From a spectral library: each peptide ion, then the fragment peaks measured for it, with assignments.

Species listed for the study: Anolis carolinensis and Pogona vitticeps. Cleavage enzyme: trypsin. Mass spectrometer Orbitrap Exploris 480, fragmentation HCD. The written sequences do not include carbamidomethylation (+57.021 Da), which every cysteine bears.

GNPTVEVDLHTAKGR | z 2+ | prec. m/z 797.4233
129.103 168
143.871 128
198.213 117
199.108 199 internal PT
226.095 331
280.169 142
303.013 121
352.161 270 b4-H2O
437.878 105
532.329 148 y5
563.308 189 y10^2
612.841 171 y11^2
669.376 356 y6
676.353 131
702.886 232 y13-H2O^2
711.888 999 y13^2
724.858 238
733.364 649
782.468 354 y7
788.400 188
788.907 269 precursor-NH3^2
897.492 486 y8
996.571 253 y9
1125.601 974 y10
1224.669 364 y11
1325.717 151 y12
Reliability: 99%

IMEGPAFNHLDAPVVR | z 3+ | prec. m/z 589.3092
110.072 557 imm. H
120.081 175 imm. F
127.087 369 internal GP-CO
129.102 888
136.076 253
155.081 135 internal GP
157.134 122
163.076 121
169.135 761
175.120 320 y1
201.515 115
217.138 999 a2
226.090 227
226.117 285
231.125 161
239.113 155
245.134 170 b2
259.091 141
320.401 115
337.151 115
339.340 123
402.748 119
522.234 697
523.228 146
541.348 456 y5
583.304 135 precursor-H2O^3
614.367 164
619.841 266 y11^2
620.353 139
626.841 638
627.836 170
635.318 616
656.374 344 y6
668.356 268 y12^2
696.880 367 y13^2
712.391 145
736.367 147
752.393 469 y14-H2O^2
761.899 193
769.456 330 y7
783.377 180
799.384 136
826.918 253 y15^2
840.427 162
906.516 250 y8
968.723 136
1020.563 197 y9
1022.543 132
1042.256 128
1238.685 306 y11
1383.302 130
Reliability: 99%